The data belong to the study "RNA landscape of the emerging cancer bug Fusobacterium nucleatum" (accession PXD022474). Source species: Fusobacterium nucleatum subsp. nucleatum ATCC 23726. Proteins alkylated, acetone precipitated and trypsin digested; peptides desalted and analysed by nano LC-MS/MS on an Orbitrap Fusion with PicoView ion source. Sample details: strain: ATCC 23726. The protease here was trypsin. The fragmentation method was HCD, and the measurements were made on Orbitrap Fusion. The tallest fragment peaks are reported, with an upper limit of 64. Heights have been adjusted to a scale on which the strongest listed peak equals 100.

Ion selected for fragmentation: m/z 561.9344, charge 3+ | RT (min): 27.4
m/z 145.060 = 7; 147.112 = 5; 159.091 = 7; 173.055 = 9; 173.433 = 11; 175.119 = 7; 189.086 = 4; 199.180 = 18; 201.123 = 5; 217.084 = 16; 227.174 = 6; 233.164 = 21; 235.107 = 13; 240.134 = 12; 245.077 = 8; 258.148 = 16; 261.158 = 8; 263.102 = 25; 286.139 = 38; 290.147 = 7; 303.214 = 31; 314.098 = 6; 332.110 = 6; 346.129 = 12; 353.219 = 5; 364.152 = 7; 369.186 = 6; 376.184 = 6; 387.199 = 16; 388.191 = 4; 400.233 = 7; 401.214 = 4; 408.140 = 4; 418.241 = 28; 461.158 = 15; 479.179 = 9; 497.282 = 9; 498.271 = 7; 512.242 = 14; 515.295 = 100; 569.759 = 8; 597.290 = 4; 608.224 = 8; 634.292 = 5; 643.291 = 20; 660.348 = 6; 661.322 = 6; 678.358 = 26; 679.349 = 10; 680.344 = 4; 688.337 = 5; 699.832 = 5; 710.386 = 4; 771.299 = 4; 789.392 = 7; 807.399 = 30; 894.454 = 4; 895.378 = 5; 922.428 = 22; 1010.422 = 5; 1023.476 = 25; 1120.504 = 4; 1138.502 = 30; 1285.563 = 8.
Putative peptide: GDIIFDTDEYPN[Deamidated]RK
Confidence: 99%
Elemental formula: C74H110N18O27 | Theoretical neutral mass: 1682.7788 Da | Precursor error: +1.5 ppm | Bonds covered: 12 of 13 | From protein: Acetyl-CoA C-acetyltransferase (atoB, D5RE94) | Position in protein: 210-223 | Precursor neutral mass: 1682.781 Da | Residues the ladder does not order: G1-D2
Peak identities: 145.06 -> a2, 147.11 -> y1, 173.06 -> b2, 189.09 -> internal DT-CO, 199.18 -> internal II-CO, 217.08 -> internal DT, 227.17 -> internal II, 233.16 -> internal IF-CO, 235.11 -> internal FD-CO, 245.08 -> internal DE, 258.15 -> y4^2, 261.16 -> internal IF, 263.10 -> internal FD, 286.14 -> b3, 303.21 -> y2, 314.10 -> internal DTD-H2O, 332.11 -> internal DTD, 364.15 -> internal FDT, 369.19 -> internal PN[Deamidated]R, 400.23 -> y3-H2O, 401.21 -> y3-NH3, 408.14 -> internal DEY, 418.24 -> y3, 479.18 -> internal FDTD, 497.28 -> y4-H2O, 498.27 -> y4-NH3, 512.24 -> y8^2, 515.30 -> y4, 569.76 -> y9^2, 634.29 -> y10-H2O^2, 643.29 -> y10^2, 661.32 -> b6, 678.36 -> y5, 699.83 -> y11^2, 789.39 -> y6-H2O, 807.40 -> y6, 922.43 -> y7, 1023.48 -> y8, 1120.50 -> y9-H2O, 1138.50 -> y9, 1285.56 -> y10